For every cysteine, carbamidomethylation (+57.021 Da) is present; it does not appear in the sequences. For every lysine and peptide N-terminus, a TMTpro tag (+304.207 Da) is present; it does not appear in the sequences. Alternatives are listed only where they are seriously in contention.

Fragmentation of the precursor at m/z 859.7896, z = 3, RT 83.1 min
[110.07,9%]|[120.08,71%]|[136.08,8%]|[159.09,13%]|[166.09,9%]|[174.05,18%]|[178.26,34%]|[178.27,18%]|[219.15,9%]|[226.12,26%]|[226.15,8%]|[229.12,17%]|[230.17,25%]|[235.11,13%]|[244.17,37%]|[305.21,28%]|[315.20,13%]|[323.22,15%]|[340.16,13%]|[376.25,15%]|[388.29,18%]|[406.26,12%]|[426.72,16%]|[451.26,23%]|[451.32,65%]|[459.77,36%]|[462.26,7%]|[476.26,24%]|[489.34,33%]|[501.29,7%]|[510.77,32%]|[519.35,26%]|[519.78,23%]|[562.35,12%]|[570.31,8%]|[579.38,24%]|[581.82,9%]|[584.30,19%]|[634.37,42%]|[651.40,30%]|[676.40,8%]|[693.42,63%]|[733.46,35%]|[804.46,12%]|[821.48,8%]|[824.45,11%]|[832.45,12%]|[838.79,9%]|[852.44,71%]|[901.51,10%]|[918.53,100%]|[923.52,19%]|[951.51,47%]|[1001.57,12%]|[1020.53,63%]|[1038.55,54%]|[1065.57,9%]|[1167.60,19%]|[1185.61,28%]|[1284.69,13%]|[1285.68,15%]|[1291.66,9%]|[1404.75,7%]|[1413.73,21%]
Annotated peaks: 451.32 -> y1 +K | 579.38 -> y2 +Q | 693.42 -> y3 +N | 821.48 -> y4 +Q | 918.53 -> y5 +P | 459.77 -> y5 2+ | 1065.57 -> y6 +M[Oxidation] | 406.26 -> b1 +T | 519.35 -> b2 +I | 634.37 -> b3 +D | 852.44 -> b4 +W[Dioxidation] | 951.51 -> b5 +V | 1038.55 -> b6 +S | 1185.61 -> b7 +F | 1284.69 -> b8 +V | 1413.73 -> b9 +E | 562.35 -> y2-NH3 | 676.40 -> y3-NH3 | 804.46 -> y4-NH3 | 901.51 -> y5-NH3 | 451.26 -> y5-NH3 2+ | 1001.57 -> y6-CH4SO | 1020.53 -> b6-H2O | 1167.60 -> b7-H2O | 824.45 -> a4 | 923.52 -> a5 | 226.12 -> internal PQ | 229.12 -> internal ID | 235.11 -> internal SF | 340.16 -> internal PQN | 120.08 -> Imm-F | 159.09 -> Imm-W | 305.21 -> tag ion | 1285.68 -> b8 iso1
Likeliest peptide: TIDW[Dioxidation]VSFVEVM[Oxidation]PQNQK - 0.90
Formula: C103[13C]14H183N23[15N]4O35S; Explained intensity: 66%; Backbone bonds with an ion: 15 of 15; Residues the ladder does not order: none

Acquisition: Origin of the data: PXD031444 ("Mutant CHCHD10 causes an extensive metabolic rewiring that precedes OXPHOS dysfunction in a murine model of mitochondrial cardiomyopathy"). The sample was sourced from Mus musculus. Recorded for this sample: material: heart. The peptides result from digestion with trypsin. MS2 spectra: HCD, acquired on Orbitrap Fusion Lumos.